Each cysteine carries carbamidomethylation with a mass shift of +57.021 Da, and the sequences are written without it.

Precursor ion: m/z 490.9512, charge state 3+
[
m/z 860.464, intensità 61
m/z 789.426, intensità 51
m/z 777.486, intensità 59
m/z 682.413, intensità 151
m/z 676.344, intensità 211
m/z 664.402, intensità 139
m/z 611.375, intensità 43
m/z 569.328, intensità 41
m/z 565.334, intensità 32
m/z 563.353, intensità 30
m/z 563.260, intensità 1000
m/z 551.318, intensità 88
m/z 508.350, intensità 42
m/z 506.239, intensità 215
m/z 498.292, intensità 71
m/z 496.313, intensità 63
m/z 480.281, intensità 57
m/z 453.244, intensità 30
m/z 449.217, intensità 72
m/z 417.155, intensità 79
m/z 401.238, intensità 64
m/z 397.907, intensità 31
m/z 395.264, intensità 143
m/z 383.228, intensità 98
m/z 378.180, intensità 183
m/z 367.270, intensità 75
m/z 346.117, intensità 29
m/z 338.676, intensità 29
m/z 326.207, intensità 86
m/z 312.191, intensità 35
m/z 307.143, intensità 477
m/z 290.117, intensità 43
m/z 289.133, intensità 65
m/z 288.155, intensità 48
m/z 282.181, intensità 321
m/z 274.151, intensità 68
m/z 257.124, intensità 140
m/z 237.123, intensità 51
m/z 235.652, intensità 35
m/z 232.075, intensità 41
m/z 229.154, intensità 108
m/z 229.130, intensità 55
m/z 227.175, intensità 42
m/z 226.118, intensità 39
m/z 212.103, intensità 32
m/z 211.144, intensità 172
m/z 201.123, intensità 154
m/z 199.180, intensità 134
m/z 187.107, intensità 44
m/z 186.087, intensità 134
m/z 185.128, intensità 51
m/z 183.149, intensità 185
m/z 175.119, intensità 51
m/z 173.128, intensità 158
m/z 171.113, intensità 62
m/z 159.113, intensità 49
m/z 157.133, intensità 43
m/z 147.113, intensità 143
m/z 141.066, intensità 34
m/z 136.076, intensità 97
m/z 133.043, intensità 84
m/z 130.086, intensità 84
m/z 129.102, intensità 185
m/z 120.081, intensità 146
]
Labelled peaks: 147.113 y1 +K; 307.143 y2 +C; 378.180 y3 +A; 449.217 y4 +A; 506.239 y5 +G; 563.260 y6 +G; 676.344 y7 +I; 338.676 y7^2+; 789.426 y8 +L; 860.464 y9 +A; 201.123 b2 +IS; 401.238 b4 +VT; 498.292 b5 +P; 611.375 b6 +I; 682.413 b7 +A; 129.102 y1-H2O; 130.086 y1-NH3; 289.133 y2-H2O; 290.117 y2-NH3; 282.181 b3-H2O; 383.228 b4-H2O; 480.281 b5-H2O; 664.402 b7-H2O; 777.486 b8-H2O; 173.128 a2; 157.133 int IA-CO; 159.113 int SV-CO; 171.113 int IG; 183.149 int PI-CO; 185.128 int IA; 186.087 int GGA; 187.107 int SV; 199.180 int LI-CO; 211.144 int PI; 227.175 int LI; 232.075 int AC; 257.124 int GGAA; 288.155 int SVT; 312.191 int TPI; 395.264 int PIAL; 508.350 int PIALI; 133.043 imm C(cam)
Peptide call: ISVTPIALIGGAACK
Match confidence: confident
Other contenders: -
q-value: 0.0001; Protein match: UPF0210 protein RIL182_03085 (RIL182_03085, C7GEX7); Position in protein: 76-90; Measured neutral mass: 1469.832 Da; Residues whose order the peaks leave open: I1-S2, V3-T4

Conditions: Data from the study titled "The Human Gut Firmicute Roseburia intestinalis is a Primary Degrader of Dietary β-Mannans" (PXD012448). The biological source of the sample is Roseburia intestinalis L1-82. Recorded for this sample: strain: L1-82; genome: PRJNA30005; medium: YCFA with 0.5% glucose; time: mid-exponential phase. Proteolytic enzyme: trypsin. Mass spectrometer Q Exactive, fragmentation HCD.